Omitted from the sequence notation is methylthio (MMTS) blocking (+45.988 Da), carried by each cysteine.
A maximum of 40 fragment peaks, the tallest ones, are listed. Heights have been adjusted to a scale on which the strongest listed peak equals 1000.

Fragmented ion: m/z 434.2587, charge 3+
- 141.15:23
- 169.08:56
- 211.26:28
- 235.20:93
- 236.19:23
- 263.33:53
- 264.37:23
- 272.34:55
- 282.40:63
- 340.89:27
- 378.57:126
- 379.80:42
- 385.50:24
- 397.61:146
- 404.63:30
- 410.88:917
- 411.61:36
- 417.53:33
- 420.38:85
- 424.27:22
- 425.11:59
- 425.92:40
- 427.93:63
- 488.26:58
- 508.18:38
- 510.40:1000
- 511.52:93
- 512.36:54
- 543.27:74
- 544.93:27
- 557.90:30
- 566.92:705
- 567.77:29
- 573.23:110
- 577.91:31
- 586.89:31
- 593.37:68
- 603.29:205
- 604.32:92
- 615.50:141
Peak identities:
ion	m/z
y9^2	510.40
y11^3	410.88
y10^2	566.92
b6-H2O	603.29
y7^2	397.61
y11^2	615.50
y10^3	378.57
b6-H2O iso1	604.32
y5	543.27
b2	169.08
b5	508.18
b11^2	577.91
a2	141.15
Proposed sequence: APLPEIHPTVVK - secure
Modifications: none | Monoisotopic mass: 1299.7551 Da | Cleavages seen: 6 of 11 | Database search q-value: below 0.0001 | Taxon: Bemisia tabaci

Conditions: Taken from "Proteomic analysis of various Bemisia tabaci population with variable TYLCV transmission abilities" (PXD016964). The analysed material came from Bemisia tabaci. Experimental condition: material: whole adult insects; medium: cotton seedlings. Proteolysis was carried out with trypsin. Source instrument: LTQ Orbitrap Velos. Fragments were measured at unit resolution, so match them within 0.5 m/z.